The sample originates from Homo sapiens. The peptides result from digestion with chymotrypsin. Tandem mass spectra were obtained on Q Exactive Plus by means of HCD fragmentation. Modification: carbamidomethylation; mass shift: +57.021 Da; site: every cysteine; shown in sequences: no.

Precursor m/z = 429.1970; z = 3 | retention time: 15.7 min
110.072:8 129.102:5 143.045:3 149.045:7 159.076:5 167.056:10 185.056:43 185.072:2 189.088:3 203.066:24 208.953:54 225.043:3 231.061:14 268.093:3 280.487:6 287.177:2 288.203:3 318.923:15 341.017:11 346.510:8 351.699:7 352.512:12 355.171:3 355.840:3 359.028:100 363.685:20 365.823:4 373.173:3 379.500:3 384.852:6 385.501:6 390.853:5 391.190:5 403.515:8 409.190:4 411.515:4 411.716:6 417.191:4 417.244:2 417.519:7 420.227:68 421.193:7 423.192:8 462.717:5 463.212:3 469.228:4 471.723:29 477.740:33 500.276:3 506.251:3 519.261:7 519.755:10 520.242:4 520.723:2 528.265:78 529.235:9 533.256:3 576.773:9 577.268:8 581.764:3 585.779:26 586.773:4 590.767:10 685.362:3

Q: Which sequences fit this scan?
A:
* DDTN(deam)HERERL (confident, 99%)

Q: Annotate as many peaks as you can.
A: 110.072 = H immonium, 203.066 = a2, 231.061 = b2, 287.177 = y4 2+, 288.203 = y2, 351.699 = y5 2+, 352.512 = y8 3+, 390.853 = y9 3+, 391.190 = y9 3+ iso1, 411.716 = y6-NH3 2+, 417.244 = y3, 420.227 = y6 2+, 423.192 = p-H2O 3+, 469.228 = y7-NH3 2+, 477.740 = y7 2+, 519.261 = y8-H2O 2+, 519.755 = y8-NH3 2+, 528.265 = y8 2+, 576.773 = y9-H2O 2+, 577.268 = y9-NH3 2+, 585.779 = y9 2+, 685.362 = y5-NH3